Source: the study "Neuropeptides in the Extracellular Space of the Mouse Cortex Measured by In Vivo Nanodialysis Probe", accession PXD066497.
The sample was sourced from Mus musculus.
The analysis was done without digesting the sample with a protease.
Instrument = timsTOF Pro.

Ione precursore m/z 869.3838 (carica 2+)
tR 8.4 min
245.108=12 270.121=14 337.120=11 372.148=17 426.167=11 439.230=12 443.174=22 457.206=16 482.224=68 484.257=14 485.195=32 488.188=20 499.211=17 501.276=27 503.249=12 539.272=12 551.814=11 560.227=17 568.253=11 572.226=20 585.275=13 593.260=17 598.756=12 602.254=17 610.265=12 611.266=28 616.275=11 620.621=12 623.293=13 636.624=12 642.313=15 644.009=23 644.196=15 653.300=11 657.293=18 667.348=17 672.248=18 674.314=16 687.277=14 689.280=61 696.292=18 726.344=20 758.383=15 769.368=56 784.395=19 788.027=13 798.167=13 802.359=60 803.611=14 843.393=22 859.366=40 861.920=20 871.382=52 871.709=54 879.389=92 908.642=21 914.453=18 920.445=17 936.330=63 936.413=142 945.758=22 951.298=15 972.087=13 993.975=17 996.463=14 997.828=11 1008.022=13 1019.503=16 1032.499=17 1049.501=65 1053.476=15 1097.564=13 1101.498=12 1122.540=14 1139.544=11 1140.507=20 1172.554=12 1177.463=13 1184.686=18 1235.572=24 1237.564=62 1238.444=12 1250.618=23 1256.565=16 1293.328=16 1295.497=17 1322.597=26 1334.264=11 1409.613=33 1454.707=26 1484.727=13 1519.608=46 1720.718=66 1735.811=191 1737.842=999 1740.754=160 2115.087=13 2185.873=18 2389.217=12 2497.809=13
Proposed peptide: AEQSSGELGPGNEPAAHS
P(correct): 0.90
Mods: none | Monoisotopic mass: 1736.7602 Da | Precursor error: -4.1 ppm | Share of listed intensity explained: 18% | Bond coverage: 7 of 17 | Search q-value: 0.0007 | Order not fixed by the main ion series: A1-Q3, P10-S18
Peak labels: {"y10": 936.413, "y9": 879.389, "y11": 1049.501, "b7": 689.280, "b8": 802.359, "b9": 859.366, "y15": 1409.613, "b5-H2O": 485.195, "y14": 1322.597, "y13": 1235.572, "b7-NH3": 672.248, "y6-H2O": 593.260, "b6": 560.227, "y14-NH3 2+": 653.300}